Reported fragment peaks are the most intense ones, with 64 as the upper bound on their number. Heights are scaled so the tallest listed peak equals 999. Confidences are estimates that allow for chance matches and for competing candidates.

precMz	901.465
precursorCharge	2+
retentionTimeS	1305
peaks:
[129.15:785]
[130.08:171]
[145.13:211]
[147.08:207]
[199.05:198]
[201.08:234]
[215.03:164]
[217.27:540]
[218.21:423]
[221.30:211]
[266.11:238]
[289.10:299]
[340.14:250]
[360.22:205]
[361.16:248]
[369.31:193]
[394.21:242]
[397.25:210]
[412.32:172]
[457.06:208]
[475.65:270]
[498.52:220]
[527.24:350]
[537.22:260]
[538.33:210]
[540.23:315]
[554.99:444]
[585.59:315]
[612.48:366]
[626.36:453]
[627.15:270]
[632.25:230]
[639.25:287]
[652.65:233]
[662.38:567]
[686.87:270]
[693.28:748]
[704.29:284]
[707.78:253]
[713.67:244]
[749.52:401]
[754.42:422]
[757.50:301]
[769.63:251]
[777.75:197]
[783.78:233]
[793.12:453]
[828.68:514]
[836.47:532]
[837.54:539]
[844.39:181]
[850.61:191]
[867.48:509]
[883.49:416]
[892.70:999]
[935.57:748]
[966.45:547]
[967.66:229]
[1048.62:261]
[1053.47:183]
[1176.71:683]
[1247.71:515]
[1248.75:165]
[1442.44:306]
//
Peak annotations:
y1: 147.08
y13: 1176.71
y14: 1247.71
b7: 626.36
b19^2+: 828.68
y1-H2O: 129.15
b2-H2O: 215.03
b6-H2O: 537.22
a6: 527.24
parent-H2O^2+: 892.70
y14 13C: 1248.75
Top candidate: TMGHAGAIVSGSSGTAAAKK - 85%
Matched intensity: 23%
Protein match: Succinate--CoA ligase [ADP-forming] subunit alpha (sucD, A0R3M3)
Protein positions: 253-272
Species: Mycolicibacterium smegmatis
Observed mass: 1800.915 Da

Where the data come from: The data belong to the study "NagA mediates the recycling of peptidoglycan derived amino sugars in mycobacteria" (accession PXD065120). Sampled organism(s): Mycolicibacterium smegmatis. Sample details: material: whole cells; medium: Middlebrook 7H9; time: mid-exponential phase (OD600 0.8); genotype: wild type. Proteolysis was carried out with trypsin. MS/MS acquired on Orbitrap Fusion. Expect fragment mass errors of up to 0.5 m/z.